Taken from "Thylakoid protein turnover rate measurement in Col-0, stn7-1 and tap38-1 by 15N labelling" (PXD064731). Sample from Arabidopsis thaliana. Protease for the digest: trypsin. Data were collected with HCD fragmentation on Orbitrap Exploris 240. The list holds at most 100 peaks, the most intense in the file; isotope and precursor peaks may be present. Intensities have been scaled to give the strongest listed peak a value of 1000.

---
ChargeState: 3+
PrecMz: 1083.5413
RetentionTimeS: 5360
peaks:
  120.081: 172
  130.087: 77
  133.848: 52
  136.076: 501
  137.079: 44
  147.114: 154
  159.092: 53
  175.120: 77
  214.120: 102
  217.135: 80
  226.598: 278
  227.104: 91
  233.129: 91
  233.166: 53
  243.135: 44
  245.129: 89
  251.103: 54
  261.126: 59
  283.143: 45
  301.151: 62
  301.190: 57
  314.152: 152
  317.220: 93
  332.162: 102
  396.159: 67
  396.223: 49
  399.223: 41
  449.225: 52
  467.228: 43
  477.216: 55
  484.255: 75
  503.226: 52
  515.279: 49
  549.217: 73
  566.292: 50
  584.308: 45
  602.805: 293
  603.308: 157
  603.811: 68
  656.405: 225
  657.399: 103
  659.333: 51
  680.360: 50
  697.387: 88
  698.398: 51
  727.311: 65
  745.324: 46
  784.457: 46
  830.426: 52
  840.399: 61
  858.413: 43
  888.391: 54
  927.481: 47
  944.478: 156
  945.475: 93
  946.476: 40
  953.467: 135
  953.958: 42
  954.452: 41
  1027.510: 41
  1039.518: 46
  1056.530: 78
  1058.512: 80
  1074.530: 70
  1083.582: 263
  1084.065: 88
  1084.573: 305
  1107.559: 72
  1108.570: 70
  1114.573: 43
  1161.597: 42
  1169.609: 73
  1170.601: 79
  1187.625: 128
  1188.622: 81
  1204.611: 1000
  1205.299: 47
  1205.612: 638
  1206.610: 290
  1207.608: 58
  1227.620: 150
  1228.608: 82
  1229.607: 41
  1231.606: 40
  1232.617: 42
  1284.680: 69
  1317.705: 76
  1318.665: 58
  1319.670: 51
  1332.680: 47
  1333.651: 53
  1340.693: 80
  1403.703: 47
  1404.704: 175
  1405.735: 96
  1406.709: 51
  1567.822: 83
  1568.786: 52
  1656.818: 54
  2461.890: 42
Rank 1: VNSLTSIETELPFSYYSLPYC(cam)QPLEGIK
Certainty: very strong, 99%
Formula: C149H226N32O47S | Theoretical neutral mass: 3247.5999 Da | Share of listed intensity explained: 63% | Cleavages seen: 16 of 27 | Observed mass: 3247.602 Da | Order not shown by the fragments: V1-N2, L4-T5, S6-E10, F13-Y15, P23-E25, G26-I27
Labelled peaks: Imm-F = 120.081, y1-NH3 = 130.087, Imm-Y = 136.076, Imm-Y 13C = 137.079, y1 = 147.114, b2 = 214.120, int. PF-CO = 217.135, int. PY-CO = 233.129, int. IE = 243.135, int. PF = 245.129, int. SY = 251.103, int. PY = 261.126, b3-H2O = 283.143, b3 = 301.151, int. PFS-H2O = 314.152, y3 = 317.220, int. PFS = 332.162, b4-H2O = 396.223, b5 = 515.279, int. PYC(cam)Q = 549.217, b6-H2O = 584.308, y10(2+) = 602.805, y10(2+) 13C = 603.308, y10(2+) 13C2 = 603.811, y6 = 656.405, b7-H2O = 697.387, int. PFSYYS = 745.324, y7 = 784.457, b9-H2O = 927.481, y8 = 944.478, y8 13C = 945.475, y8 13C2 = 946.476, b10-H2O = 1056.530, b10 = 1074.530, y9 = 1107.559, y9 13C = 1108.570, b11-H2O = 1169.609, b11-NH3 = 1170.601, b11 = 1187.625, b11 13C = 1188.622, y10 = 1204.611, y10 13C = 1205.612, y10 13C2 = 1206.610, y10 13C3 = 1207.608, b12 = 1284.680, y11 = 1317.705, y12 = 1404.704, y13 = 1567.822